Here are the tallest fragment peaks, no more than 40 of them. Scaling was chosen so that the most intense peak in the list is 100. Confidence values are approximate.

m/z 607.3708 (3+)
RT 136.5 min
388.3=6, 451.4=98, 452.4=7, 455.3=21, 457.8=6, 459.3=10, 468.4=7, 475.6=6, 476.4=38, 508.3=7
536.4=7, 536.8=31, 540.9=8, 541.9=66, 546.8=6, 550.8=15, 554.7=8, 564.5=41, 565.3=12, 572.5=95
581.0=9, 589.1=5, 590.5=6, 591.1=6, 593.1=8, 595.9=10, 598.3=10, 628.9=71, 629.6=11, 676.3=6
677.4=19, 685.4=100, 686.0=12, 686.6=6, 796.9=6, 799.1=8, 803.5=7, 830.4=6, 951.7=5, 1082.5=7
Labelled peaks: 451.4: y1 +K(tmtpro); 564.5: y2 +L; 677.4: y3 +L; 455.3: b5²⁺; 536.8: b6²⁺ +Y; 572.5: b7²⁺ +A; 628.9: b8²⁺ +L; 685.4: b9²⁺ or y9²⁺; 565.3: y2 isotope
Possible sequences:
1) (tmtpro)-FFPNVYALLK(tmtpro) [90%]
Modified residues: a TMTpro tag on the N-terminus and a TMTpro tag on K10 | Chemical formula: C78[13C]14H140N14[15N]4O19 | Calculated mass: 1819.0893 Da | Precursor mass error: +0.7 ppm | Matched intensity: 60% | Cleavages seen: 5 of 9 | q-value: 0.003 | Source protein: 52 kDa repressor of the inhibitor of the protein kinase (Thap12, Q9CUX1) | Protein positions: 670-679 | Protein's organism: Mus musculus | Neutral mass: 1819.091 Da | Order not shown by the fragments: F1-V5

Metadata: The sample comes from Mus musculus. Recorded for this sample: material: retina; mixed conditions: nine mouse strains at 4, 12 and 18 months, both sexes, plus pooled carrier channel. Proteins were proteolysed with trypsin. Acquired on Orbitrap Eclipse with CID. Expect fragment mass errors of up to 0.5 m/z.